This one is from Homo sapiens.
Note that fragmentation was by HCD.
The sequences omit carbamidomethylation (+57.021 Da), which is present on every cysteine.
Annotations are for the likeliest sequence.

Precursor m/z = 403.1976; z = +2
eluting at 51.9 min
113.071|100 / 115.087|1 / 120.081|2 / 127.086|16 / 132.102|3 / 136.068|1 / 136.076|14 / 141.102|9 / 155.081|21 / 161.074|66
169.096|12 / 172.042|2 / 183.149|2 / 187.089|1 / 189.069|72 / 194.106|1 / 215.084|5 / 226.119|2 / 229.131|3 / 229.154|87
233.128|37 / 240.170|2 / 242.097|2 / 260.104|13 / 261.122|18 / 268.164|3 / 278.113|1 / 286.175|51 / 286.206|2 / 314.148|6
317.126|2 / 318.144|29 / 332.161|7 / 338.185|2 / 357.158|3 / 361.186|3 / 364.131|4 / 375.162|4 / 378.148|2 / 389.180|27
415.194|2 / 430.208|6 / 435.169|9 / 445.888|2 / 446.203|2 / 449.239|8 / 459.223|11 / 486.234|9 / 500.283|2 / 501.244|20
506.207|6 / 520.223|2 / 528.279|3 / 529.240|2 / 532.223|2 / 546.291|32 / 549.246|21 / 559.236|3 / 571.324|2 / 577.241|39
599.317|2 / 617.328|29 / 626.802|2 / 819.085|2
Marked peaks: 127.086: internal GP-28; 132.102: y1; 136.076: immonium Y; 141.102: internal AP-28; 155.081: internal GP; 161.074: a2; 169.096: internal AP; 189.069: b2; 229.154: y2; 233.128: internal PY-28; 242.097: b3-18; 260.104: b3; 261.122: internal PY; 268.164: y3-18; 286.175: y3; 318.144: internal PYG; 332.161: internal APY; 357.158: b4; 389.180: internal APYG; 415.194: internal PYGP; 449.239: y4; 520.223: b5; 546.291: y5; 549.246: a6; 559.236: b6-18; 577.241: b6; 617.328: y6
Peptide: GMAPYGPL
Confidence in the match: confident
PTMs: none
Monoisotopic mass: 804.3840 Da
Backbone bonds with an ion: 6 of 7
Protein: Protein LSM14 homolog B (LSM14B, Q9BX40)